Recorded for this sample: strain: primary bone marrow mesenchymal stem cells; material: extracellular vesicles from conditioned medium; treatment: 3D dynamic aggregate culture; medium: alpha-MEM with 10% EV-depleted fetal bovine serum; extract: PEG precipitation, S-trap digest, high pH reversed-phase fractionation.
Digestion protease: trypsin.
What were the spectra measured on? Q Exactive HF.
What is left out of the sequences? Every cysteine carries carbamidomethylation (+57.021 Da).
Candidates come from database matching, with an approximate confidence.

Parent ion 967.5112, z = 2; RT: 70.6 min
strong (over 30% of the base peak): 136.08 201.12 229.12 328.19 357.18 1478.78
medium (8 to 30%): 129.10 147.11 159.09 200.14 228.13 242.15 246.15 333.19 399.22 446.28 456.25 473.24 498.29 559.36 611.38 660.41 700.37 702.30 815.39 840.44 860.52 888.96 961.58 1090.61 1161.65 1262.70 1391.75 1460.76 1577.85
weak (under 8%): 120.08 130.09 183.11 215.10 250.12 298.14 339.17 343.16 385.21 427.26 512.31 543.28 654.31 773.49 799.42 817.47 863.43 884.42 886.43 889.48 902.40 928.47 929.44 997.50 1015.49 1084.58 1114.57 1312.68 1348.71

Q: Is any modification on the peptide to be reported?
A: No.

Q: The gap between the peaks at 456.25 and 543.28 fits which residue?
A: Observed difference: 87.03. Matching residue: serine (S). Residue mass: 87.03.

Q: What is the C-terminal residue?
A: Residue: lysine (K).

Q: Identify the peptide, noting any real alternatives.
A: {"DLQVSETAETSLTLLWK": "very strong, 99%"}

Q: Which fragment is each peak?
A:
  357.18 b3
  201.12 a2
  229.12 b2
  1478.78 y13
  333.19 y2
  1262.70 y11
  456.25 b4
  1090.61 y9
  1161.65 y10
  446.28 y3
  961.58 y8
  660.41 y5
  228.13 QV internal
  1391.75 y12
  200.14 QV-28 internal
  147.11 y1
  1577.85 y14
  860.52 y7
  559.36 y4
  1460.76 y13-18
  159.09 imm(W)
  242.15 LQ internal
  129.10 y1-18
  543.28 b5
  130.09 y1-17
  339.17 b3-18
  773.49 y6
  654.31 b6-18